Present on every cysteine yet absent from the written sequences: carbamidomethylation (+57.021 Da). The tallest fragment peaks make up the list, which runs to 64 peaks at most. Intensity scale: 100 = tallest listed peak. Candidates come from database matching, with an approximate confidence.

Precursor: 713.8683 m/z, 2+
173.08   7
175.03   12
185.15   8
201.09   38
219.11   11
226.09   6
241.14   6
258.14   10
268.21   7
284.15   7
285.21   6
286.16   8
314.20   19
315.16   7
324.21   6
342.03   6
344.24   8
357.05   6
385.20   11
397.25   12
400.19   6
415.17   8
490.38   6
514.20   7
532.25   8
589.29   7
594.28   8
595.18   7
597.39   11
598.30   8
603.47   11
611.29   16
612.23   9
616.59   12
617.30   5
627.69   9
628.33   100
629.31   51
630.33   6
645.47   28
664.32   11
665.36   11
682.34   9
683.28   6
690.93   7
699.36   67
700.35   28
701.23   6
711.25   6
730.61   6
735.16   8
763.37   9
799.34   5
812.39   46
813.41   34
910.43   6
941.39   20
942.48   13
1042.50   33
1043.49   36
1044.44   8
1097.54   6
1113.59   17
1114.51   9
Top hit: AELATELAPNNQR - secure, 99%
Theoretical neutral mass: 1425.7212 Da
Precursor mass error: +0.6 ppm
Share of listed intensity explained: 55%
Bonds covered: 8 of 12
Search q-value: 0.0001
Protein: Tetratricopeptide TPR_2 (Tery_5036, Q10UX7)
Neutral mass: 1425.722 Da
Residues the ladder does not order: A1-E2, P9-Q12
Peak identities: 173.08: a2, 175.03: y1, 201.09: b2, 314.20: b3, 385.20: b4, 400.19: y3-NH3, 514.20: y4-NH3, 611.29: y5-NH3, 628.33: y5, 629.31: y5 iso1, 682.34: y6-NH3, 699.36: y6, 700.35: y6 iso1, 799.34: b8, 812.39: y7, 941.39: y8, 942.48: y8 iso1, 1042.50: y9, 1113.59: y10, 1114.51: y10 iso1

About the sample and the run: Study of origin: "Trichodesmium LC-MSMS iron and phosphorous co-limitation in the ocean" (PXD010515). Sample species: Trichodesmium erythraeum IMS101. Conditions of this sample: strain: IMS101. Digestion: trypsin. Instrument: Orbitrap Fusion. MS2 resolution: low (0.5 m/z tolerance).